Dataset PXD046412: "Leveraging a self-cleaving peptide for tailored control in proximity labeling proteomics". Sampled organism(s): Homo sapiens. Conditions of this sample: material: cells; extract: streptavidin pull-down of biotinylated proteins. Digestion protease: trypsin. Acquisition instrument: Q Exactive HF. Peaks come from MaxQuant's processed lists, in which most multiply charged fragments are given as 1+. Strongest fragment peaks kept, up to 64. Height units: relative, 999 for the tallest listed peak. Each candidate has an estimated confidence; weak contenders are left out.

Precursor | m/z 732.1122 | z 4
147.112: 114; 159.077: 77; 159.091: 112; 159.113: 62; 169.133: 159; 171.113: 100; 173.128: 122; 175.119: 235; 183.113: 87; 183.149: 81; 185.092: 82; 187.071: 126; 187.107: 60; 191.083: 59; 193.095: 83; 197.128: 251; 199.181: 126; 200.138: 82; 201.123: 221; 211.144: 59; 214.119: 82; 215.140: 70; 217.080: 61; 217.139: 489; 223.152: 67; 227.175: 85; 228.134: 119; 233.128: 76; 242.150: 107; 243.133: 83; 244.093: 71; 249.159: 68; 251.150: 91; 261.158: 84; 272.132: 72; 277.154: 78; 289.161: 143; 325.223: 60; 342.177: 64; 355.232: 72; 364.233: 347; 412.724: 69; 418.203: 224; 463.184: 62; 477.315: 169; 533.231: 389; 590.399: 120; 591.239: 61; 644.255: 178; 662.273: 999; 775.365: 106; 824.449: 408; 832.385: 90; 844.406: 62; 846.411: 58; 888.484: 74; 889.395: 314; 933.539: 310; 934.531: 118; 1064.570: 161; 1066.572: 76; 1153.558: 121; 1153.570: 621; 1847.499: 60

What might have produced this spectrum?
LLHLLLDDMPVKPYSDGEGGIEDENR
ID confidence: 99%

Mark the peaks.
159.077 → int(GE-CO)
169.133 → int(PV-CO)
171.113 → int(GI)
175.119 → y1
187.071 → int(GE)
197.128 → int(PV)
199.181 → a2
215.140 → int(IE-CO)
227.175 → b2
228.134 → int(GGI)
243.133 → int(IE)
244.093 → int(EN)
251.150 → int(LH)
272.132 → y2-NH3
289.161 → y2
325.223 → int(PVK)
364.233 → b3
418.203 → y3
463.184 → int(PYSD)
477.315 → b4
533.231 → y4
590.399 → b5
644.255 → y5-H2O
662.273 → y5
775.365 → y6
832.385 → y7
889.395 → y8
933.539 → b8
1064.570 → b9

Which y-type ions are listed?
y1, y2, y3, y4, y5, y6, y7 and y8.

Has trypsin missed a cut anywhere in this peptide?
None were missed.